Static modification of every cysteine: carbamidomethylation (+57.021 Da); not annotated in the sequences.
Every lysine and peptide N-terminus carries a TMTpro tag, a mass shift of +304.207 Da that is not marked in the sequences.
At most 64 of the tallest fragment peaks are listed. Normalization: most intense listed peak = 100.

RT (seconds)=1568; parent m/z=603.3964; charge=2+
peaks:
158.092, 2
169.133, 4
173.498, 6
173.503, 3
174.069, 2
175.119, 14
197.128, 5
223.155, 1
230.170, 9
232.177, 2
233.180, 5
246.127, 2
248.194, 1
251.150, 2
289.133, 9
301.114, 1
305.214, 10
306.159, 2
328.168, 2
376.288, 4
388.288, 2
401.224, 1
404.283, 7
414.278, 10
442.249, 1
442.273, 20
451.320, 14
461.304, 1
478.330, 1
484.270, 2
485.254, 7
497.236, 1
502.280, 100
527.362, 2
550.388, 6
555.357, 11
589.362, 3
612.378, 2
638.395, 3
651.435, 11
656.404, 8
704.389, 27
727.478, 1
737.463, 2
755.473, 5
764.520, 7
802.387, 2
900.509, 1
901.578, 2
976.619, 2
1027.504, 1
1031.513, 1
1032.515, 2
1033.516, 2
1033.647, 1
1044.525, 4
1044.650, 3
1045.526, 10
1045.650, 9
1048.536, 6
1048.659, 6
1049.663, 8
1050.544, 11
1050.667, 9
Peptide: HLLLLHR
Assignment confidence: 40%
Close rivals: HLLIIHR (prob. 40%)
The sequence fits with Ile and with Leu.
Fragment matches for the first candidate: 158.092 -> y1-NH3, 175.119 -> y1, 305.214 -> intact tag, 414.278 -> a1, 442.273 -> b1, 527.362 -> a2, 555.357 -> b2, 651.435 -> y5, 764.520 -> y6
Apparently also in the isolation window: VGQDPVMR, 2+, precursor 603.33. Ions: 306.159 -> y2, 461.304 -> b2, 502.280 -> y4, 589.362 -> b3, 704.389 -> b4, 802.387 -> y7, 900.509 -> b6

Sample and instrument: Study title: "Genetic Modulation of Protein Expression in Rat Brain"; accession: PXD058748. The sample derives from Rattus norvegicus. The sample: material: whole brain. Digestion enzyme: trypsin. These are HCD spectra acquired on Orbitrap Fusion.